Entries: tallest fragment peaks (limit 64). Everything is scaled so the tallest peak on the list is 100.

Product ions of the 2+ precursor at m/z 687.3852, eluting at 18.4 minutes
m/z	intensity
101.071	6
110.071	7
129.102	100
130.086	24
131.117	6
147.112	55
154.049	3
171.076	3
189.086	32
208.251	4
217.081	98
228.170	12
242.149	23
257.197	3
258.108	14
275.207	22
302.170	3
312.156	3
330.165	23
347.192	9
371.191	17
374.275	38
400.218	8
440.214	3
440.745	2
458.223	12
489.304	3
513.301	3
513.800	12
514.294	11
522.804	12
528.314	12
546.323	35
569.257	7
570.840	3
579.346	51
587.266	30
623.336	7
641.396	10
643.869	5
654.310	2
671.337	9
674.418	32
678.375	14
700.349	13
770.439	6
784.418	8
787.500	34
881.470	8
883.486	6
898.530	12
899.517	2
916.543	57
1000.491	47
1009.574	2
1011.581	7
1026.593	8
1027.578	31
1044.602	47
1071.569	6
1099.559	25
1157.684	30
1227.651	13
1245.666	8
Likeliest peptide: SEIQELKGDVKK
Confidence in the match: near certain, 99%
Modified residues: none
Mass error: -0.3 ppm
Share of listed intensity explained: 90%
Protein match: Xin actin-binding repeat-containing protein 1 (XIRP1, Q702N8)
Measured neutral mass: 1372.756 Da
Residues the ladder does not order: none
Interpreted peaks:
129.102,y1-H2O
217.081,b2
916.543,y8
147.112,y1
579.346,y10 2+
1044.602,y9
1000.491,b9
374.275,y3
546.323,y5
787.500,y7
189.086,a2
674.418,y6
1027.578,y9-NH3
587.266,b5
1157.684,y10
1099.559,b10
130.086,y1-NH3
330.165,b3
242.149,internal IQ
275.207,y2
371.191,internal EIQ
258.108,internal QE
678.375,precursor-H2O 2+
700.349,b6
1227.651,b11
458.223,b4
522.804,y9 2+
228.170,internal VK
513.800,y9-H2O 2+
898.530,y8-H2O
528.314,y5-H2O
514.294,y9-NH3 2+
400.218,internal KGDV
1026.593,y9-H2O
569.257,b5-H2O
101.071,imm(Q)
1071.569,a10
643.869,y11 2+
257.197,y2-H2O
302.170,a3
489.304,y4
312.156,b3-H2O
440.214,b4-H2O
899.517,y8-NH3

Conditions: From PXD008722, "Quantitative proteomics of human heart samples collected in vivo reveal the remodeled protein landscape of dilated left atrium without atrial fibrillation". Organism of origin: Homo sapiens. Sample conditions: material: right atrium biopsy; clinical group: mitral valve regurgitation; fraction: 2. enzyme=trypsin. The spectra come from Q Exactive, and fragmentation was by HCD.